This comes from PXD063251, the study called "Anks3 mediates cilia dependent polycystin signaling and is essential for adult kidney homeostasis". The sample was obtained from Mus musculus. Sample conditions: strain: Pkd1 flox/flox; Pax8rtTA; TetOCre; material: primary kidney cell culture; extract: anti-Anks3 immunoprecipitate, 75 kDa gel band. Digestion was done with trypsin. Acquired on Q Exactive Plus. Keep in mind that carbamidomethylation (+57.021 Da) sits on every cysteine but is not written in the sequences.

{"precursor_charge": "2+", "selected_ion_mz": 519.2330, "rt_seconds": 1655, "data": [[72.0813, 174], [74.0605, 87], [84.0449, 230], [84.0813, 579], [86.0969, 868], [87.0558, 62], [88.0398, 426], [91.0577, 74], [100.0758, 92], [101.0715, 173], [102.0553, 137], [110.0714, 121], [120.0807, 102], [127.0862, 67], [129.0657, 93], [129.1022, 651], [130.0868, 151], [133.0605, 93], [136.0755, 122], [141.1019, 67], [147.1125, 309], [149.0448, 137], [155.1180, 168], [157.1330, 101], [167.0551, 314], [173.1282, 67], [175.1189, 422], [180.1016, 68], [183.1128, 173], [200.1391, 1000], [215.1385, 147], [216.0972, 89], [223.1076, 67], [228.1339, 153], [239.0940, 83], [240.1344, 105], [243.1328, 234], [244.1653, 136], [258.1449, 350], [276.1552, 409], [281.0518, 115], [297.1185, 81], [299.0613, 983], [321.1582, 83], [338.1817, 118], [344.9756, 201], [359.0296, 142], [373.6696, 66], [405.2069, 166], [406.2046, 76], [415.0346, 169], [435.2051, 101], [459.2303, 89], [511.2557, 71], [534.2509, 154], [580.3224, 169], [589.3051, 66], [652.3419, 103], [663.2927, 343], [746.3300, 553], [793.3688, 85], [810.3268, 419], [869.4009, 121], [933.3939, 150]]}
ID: NIM[Oxidation]EETER (prob. 99%)
PTMs: oxidation on M3
Calculated mass: 1036.4495 Da
Mass error: +1.9 ppm
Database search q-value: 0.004
Source protein: RING finger protein 214 (Rnf214, Q8BFU3)
Organism: Mus musculus
Precursor neutral mass: 1036.451 Da
Residues whose order the peaks leave open: N1-I2, T6-E7
Fragment ions: {"74.0605": "immonium T", "84.0449": "immonium E-H2O", "86.0969": "immonium L/I", "87.0558": "a1", "102.0553": "immonium E", "175.1189": "y1", "200.1391": "a2", "228.1339": "b2", "405.2069": "y3", "534.2509": "y4", "663.2927": "y5", "746.3300": "y6-CH4SO", "810.3268": "y6"}